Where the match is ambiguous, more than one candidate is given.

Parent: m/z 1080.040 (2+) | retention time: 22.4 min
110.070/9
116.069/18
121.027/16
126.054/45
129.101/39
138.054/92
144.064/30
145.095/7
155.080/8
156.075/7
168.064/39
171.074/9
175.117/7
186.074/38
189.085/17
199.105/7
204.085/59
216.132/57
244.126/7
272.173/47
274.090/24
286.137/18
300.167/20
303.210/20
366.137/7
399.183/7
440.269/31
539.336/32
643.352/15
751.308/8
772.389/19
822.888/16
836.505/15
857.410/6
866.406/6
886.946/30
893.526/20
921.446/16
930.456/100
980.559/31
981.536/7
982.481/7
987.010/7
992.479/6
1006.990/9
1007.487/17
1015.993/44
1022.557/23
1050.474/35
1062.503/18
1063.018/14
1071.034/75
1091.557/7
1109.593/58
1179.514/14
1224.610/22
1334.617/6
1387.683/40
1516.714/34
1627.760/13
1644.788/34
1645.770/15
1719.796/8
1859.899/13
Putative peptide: WISKQEYDESGPSIVHRK
Reliability: 90%
Elemental formula: C96H147N27O30
Monoisotopic mass: 2158.0807 Da
Bonds covered: 15 of 17
Neutral mass: 2158.065 Da
Order not fixed by the main ion series: P12-I14
Ion assignments: 110.070: imm H, 129.101: y1-H2O, 155.080: internal-GP, 216.132: internal-SK, 272.173: a2, 300.167: b2, 303.210: y2, 440.269: y3, 539.336: y4, 643.352: b5, 772.389: b6, 822.888: y14++, 836.505: y7, 886.946: y15++, 893.526: y8, 921.446: y16-H2O++, 930.456: y16++, 980.559: y9, 987.010: y17++, 1006.990: b17++, 1007.487: b17++ isotope, 1050.474: b8, 1071.034: precursor-H2O++, 1109.593: y10, 1179.514: b9, 1224.610: y11, 1387.683: y12, 1516.714: y13, 1627.760: y14-NH3, 1644.788: y14, 1719.796: b15, 1859.899: y16

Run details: organism=Homo sapiens. Sample conditions: material: urine; clinical group: healthy; extract: endogenous peptide fraction (ultrafiltrate); fraction: fraction 7-9; method: LC-MS/MS, Q Exactive. Acquired with HCD fragmentation.